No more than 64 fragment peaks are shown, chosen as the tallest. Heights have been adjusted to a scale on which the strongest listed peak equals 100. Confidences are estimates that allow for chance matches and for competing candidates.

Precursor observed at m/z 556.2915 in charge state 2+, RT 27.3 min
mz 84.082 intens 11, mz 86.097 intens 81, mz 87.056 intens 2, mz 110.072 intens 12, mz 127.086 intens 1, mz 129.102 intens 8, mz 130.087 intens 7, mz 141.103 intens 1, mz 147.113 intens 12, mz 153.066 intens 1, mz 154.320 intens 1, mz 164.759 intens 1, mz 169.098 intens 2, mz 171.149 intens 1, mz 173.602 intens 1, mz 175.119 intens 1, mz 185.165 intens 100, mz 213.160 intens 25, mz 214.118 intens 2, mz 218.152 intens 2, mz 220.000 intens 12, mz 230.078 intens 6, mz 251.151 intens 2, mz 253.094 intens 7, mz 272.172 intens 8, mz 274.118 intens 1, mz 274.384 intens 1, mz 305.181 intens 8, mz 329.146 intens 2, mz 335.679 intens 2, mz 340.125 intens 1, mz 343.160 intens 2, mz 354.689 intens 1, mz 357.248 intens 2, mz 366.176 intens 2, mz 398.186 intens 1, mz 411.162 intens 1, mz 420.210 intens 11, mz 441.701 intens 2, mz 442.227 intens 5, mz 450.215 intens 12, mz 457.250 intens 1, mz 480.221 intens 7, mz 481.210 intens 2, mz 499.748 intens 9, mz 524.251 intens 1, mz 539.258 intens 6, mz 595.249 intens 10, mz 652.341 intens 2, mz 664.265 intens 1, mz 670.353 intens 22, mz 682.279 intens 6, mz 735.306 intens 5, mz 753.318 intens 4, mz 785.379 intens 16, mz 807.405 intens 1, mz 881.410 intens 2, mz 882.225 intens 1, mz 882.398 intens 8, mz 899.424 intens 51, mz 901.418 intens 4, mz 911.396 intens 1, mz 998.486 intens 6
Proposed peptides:
* LVNDIHDSAK 99%
PTMs: none
Chemical formula: C47H78N14O17
Backbone bonds with an ion: 8 of 9
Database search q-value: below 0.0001
Protein match: Mitochondrial proton/calcium exchanger protein (Letm1, P91927)
Observed mass: 1110.568 Da
Stretches of unproven order: I5-H6
What each peak is: Imm-K-17 = 84.082, Imm-L/I = 86.097, Imm-N = 87.056, Imm-H = 110.072, y1-18 = 129.102, y1-17 = 130.087, y1 = 147.113, a2 = 185.165, b2 = 213.160, VN internal = 214.118, y2 = 218.152, ND internal = 230.078, IH internal = 251.151, HD internal = 253.094, y3 = 305.181, VND internal = 329.146, y6^2 = 335.679, HDS internal = 340.125, NDI internal = 343.160, DIH internal = 366.176, HDSA internal = 411.162, y4 = 420.210, y8-17^2 = 441.701, b4 = 442.227, y8^2 = 450.215, NDIH internal = 480.221, y9^2 = 499.748, y5-18 = 539.258, y6-18 = 652.341, y6 = 670.353, y7 = 785.379, b7 = 807.405, y8-18 = 881.410, y8-17 = 882.398, y8 = 899.424, y9 = 998.486

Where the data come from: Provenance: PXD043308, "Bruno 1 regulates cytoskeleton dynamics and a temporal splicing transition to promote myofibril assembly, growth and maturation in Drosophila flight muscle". Taxonomy: Drosophila melanogaster. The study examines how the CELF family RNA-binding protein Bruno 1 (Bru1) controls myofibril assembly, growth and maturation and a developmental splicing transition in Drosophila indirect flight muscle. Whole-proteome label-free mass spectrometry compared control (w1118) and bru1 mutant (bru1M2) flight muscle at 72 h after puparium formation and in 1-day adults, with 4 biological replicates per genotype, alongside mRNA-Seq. Sample conditions: material: flight muscle. Digestion: trypsin. Instrument: Q Exactive HF, HCD.